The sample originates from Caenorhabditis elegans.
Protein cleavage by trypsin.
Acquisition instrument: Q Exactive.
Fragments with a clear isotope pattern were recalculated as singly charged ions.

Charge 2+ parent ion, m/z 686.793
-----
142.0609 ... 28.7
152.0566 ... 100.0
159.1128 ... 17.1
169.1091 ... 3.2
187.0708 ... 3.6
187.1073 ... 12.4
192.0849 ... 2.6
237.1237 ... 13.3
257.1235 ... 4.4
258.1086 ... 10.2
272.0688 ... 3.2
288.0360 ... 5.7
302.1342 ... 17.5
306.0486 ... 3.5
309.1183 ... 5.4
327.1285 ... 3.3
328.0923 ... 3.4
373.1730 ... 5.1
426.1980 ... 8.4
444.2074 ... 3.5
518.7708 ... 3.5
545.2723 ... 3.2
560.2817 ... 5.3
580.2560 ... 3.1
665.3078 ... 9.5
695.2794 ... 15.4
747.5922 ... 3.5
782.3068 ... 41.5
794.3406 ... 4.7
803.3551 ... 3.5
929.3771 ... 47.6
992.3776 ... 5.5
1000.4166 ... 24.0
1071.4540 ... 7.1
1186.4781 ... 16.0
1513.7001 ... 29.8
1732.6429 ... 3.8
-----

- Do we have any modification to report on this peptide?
  Yes. On the peptide: carbamidomethylation on C11.

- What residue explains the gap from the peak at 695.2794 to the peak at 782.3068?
  The two peaks differ by 87.0274; this matches serine (S), residue mass 87.0320.

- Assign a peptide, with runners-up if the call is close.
  SVDAAFSSGDC[Carbamidomethyl]TR
Probability: 0.99

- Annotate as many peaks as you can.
  695.2794 (y6), 782.3068 (y7), 929.3771 (y8), 1000.4166 (y9), 1071.4540 (y10), 1186.4781 (y11), 187.1073 (b2), 302.1342 (b3), 373.1730 (b4), 444.2074 (b5), 426.1980 (b5-18), 159.1128 (a2), 187.0708 (int DA), 258.1086 (int DAA)

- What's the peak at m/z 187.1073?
  The m/z 187.1073 peak is b2, meaning the first 2 residues (SV), charge 1+.

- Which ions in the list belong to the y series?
  y6, y7, y8, y9, y10 and y11.